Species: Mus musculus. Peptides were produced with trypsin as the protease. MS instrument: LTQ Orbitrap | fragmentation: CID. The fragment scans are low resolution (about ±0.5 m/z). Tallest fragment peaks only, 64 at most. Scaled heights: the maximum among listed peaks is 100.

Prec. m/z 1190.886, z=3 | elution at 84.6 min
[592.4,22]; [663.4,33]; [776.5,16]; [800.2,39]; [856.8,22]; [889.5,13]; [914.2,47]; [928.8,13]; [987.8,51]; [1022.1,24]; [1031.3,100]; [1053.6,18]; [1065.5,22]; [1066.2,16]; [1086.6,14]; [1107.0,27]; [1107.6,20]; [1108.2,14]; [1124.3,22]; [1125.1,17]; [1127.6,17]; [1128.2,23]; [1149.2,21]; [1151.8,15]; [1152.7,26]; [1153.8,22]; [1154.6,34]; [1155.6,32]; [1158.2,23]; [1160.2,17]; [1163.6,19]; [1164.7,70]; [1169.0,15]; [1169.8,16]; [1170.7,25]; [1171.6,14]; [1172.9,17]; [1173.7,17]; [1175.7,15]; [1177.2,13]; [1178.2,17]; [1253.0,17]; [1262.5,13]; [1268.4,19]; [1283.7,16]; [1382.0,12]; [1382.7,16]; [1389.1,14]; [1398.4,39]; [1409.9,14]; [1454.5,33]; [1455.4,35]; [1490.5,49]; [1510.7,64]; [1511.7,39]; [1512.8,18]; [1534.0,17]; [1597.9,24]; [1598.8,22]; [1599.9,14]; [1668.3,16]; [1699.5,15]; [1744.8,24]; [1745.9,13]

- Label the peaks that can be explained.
  y6 (592.4) | y7 +A (663.4) | y8 +L (776.5) | y9 +L (889.5) | y11 +DF (1151.8) | y14 +PFD (1510.7) | y15 +S (1597.9) | y16 +F (1744.8) | b10 (1170.7) | b11 +L (1283.7) | b12 +V (1382.7) | b14(2+) +TD (800.2) | b15(2+) +L (856.8) | b16(2+) +D (914.2) | b17(2+) +F (987.8) | b18(2+) +S (1031.3) | b22(2+) (1268.4) | b24(2+) +FL (1398.4) | b25(2+) +L (1454.5) | b26(2+) +A (1490.5) | b27(2+) +S (1534.0) | b18-18(2+) (1022.1) | b10 iso1 (1171.6) | y14 iso1 (1511.7) | y16 iso1 (1745.9)

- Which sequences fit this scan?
  HVTYLGC[Carbamidomethyl]HSDLVTDLDFSPFDDFLLASGSADR (near certain, 99%)

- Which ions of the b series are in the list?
  b10, b11, b12, b14, b15, b16, b17, b18, b22, b24, b25, b26 and b27.

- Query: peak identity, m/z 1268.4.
  The peak at m/z 1268.4 is assigned to b22(2+), which represents the first 22 residues (HVTYLGCHSDLVTDLDFSPFDD), charge 2+.

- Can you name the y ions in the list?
  y6, y7, y8, y9, y11, y14, y15 and y16.